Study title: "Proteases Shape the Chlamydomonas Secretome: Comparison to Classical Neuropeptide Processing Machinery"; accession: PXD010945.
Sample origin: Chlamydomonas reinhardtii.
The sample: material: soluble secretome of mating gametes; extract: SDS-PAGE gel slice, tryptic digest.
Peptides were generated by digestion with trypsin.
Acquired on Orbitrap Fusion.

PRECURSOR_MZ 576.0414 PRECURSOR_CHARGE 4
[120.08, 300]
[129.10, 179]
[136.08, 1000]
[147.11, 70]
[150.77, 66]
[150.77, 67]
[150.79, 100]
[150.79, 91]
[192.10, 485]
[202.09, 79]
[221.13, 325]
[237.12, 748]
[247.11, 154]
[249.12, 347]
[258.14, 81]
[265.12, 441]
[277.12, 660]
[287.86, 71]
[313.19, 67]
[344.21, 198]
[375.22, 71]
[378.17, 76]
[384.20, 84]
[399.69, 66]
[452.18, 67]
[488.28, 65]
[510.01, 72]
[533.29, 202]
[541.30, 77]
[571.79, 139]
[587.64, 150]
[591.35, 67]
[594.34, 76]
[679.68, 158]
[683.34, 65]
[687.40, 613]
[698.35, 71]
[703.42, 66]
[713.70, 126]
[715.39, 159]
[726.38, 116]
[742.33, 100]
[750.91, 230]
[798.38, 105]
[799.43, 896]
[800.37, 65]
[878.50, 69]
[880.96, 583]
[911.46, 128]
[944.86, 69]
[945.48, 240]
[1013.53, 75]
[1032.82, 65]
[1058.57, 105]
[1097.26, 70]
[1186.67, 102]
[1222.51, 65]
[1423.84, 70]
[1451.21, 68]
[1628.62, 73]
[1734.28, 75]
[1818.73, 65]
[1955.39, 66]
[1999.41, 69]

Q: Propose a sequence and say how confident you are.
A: YTFEYPAGWKEEIPSKVEK (0.99)

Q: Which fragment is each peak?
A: 120.08 immonium F, 129.10 y1-H2O, 136.08 immonium Y, 147.11 y1, 221.13 int. TF-CO, 237.12 a2, 247.11 b2-H2O, 249.12 int. TF, 258.14 y2-H2O, 265.12 b2, 277.12 int. FE, 313.19 int. PSK, 344.21 y6++, 375.22 y3, 378.17 int. TFE, 510.01 y17++++, 533.29 y14+++, 541.30 int. PSKVE, 571.79 parent-NH3++++, 587.64 y15+++, 679.68 y17+++, 687.40 y6, 715.39 y12++, 742.33 b12-H2O++, 750.91 y13++, 799.43 y14++, 880.96 y15++, 945.48 y16++, 1058.57 y9, 1186.67 y10